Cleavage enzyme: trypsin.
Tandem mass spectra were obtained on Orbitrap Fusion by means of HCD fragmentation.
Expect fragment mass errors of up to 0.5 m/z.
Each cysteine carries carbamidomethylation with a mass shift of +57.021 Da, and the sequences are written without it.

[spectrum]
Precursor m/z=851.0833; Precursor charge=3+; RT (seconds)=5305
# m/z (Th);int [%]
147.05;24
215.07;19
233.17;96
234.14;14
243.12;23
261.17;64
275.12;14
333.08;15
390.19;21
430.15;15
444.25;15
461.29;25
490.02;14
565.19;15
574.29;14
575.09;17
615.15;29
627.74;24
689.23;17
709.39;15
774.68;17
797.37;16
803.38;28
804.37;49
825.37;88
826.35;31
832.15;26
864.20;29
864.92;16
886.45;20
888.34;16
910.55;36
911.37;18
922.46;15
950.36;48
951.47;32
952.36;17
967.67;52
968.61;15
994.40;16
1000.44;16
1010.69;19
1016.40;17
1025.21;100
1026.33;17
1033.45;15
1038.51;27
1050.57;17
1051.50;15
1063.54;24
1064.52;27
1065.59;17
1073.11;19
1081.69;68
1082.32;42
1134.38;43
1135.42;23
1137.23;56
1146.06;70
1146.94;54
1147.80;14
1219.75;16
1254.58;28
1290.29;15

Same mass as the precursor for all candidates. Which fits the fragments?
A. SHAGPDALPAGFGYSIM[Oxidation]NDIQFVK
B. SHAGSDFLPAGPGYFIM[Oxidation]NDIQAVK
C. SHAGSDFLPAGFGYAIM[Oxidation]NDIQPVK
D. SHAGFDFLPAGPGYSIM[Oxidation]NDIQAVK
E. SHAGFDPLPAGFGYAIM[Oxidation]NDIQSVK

Answer: E
Per candidate, the matched b and y ions number 7 for A, 2 for B, 2 for C, 8 for D and 19 for E.

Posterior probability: 99%
Peak labels:
* 825.37 = b8
* 950.36 = y8
* 1134.38 = y10
* 951.47 = y8 isotope
* 826.35 = b8 isotope
* 864.20 = y16++
* 615.15 = b6
* 1254.58 = b13
* 803.38 = y7
* 461.29 = y4
* 627.74 = b13++
* 147.05 = y1
* 1063.54 = y9
* 1135.42 = y10 isotope
* 1050.57 = b11
* 689.23 = y6
* 797.37 = a8
* 922.46 = b9
* 709.39 = b14++
* 333.08 = y3
* 1051.50 = b11 isotope
* 444.25 = y4-NH3
* 574.29 = y5